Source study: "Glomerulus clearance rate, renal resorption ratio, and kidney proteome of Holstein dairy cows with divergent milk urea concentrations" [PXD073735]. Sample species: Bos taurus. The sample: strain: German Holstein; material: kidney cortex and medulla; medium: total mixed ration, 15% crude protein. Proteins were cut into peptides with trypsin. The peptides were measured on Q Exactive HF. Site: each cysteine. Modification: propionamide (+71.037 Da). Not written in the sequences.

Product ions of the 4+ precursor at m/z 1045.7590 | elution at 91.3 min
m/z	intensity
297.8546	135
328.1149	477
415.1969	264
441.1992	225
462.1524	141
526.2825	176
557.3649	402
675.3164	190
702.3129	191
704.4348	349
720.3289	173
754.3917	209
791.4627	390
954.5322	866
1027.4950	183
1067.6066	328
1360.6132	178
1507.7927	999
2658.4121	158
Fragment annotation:
- 1507.7927: y13
- 954.5322: y8
- 328.1149: int. PDD
- 557.3649: y5
- 791.4627: y7
- 704.4348: y6
- 1067.6066: y9
- 415.1969: b3
- 441.1992: int. IPDD
- 754.3917: y13^2
- 702.3129: b6-H2O
- 1360.6132: b12-H2O
- 720.3289: b6
Leading candidate: DIWFGTPEGEFVSMGIISDGNSYGIPDDLLYSFPVTIK (prob. 0.60)
Measured neutral mass: 4179.007 Da